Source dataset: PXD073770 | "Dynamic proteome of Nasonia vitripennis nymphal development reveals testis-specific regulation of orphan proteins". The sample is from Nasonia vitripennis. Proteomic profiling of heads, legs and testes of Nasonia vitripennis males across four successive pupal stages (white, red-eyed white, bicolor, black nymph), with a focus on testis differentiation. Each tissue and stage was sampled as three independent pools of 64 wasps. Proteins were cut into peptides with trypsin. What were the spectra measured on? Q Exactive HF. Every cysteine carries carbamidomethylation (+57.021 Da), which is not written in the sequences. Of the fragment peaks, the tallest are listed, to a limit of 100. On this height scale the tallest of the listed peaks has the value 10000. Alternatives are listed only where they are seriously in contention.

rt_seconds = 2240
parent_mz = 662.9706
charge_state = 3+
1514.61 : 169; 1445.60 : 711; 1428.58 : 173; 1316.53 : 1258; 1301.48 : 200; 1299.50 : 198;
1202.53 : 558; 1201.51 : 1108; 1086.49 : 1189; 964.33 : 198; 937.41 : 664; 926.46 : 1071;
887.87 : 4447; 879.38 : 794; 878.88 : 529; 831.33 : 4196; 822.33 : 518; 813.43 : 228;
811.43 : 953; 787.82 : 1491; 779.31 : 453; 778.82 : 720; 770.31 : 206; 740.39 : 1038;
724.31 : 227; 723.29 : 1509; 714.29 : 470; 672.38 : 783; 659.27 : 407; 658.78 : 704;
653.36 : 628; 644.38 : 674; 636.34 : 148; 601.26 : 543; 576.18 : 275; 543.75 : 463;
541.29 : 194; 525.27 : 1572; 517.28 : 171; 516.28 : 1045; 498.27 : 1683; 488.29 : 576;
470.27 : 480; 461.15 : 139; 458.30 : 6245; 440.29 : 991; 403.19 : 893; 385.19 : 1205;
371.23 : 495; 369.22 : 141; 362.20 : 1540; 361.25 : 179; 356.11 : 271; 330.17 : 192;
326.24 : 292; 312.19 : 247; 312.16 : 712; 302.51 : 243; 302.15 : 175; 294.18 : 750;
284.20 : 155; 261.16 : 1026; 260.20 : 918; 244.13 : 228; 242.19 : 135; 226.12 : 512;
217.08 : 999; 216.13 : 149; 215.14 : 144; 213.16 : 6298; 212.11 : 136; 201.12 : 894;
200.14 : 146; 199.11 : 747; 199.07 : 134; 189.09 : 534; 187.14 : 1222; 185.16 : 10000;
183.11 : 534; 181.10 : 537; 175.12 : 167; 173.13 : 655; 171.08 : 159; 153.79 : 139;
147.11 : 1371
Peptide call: IVLSEEDDCDASKYTNK (confident)
PTMs: only the fixed ones | Elemental formula: C82H131N21O34S | Bonds covered: 16 of 16 | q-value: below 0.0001 | Taxon: Nasonia vitripennis | Order taken from the database: none
Fragment annotation:
- 147.11: y1
- 173.13: int LS-CO
- 183.11: int LS-H2O
- 185.16: a2
- 189.09: int SE-CO
- 199.07: int SE-H2O
- 201.12: int LS
- 213.16: b2
- 216.13: int SK
- 217.08: int SE
- 244.13: y2-NH3
- 261.16: y2
- 312.16: int LSE-H2O
- 326.24: b3
- 330.17: int LSE
- 362.20: y3
- 461.15: int SEED
- 525.27: y4
- 543.75: y9++
- 601.26: y10++
- 636.34: y5-NH3
- 653.36: y5
- 658.78: y11++
- 714.29: y12-H2O++
- 723.29: y12++
- 740.39: y6
- 778.82: y13-H2O++
- 779.31: y13-NH3++
- 787.82: y13++
- 811.43: y7
- 822.33: y14-H2O++
- 831.33: y14++
- 878.88: y15-H2O++
- 879.38: y15-H2O++ iso1
- 887.87: y15++
- 926.46: y8
- 937.41: y16++
- 1086.49: y9
- 1201.51: y10
- 1299.50: y11-NH3
- 1316.53: y11
- 1428.58: y12-NH3
- 1445.60: y12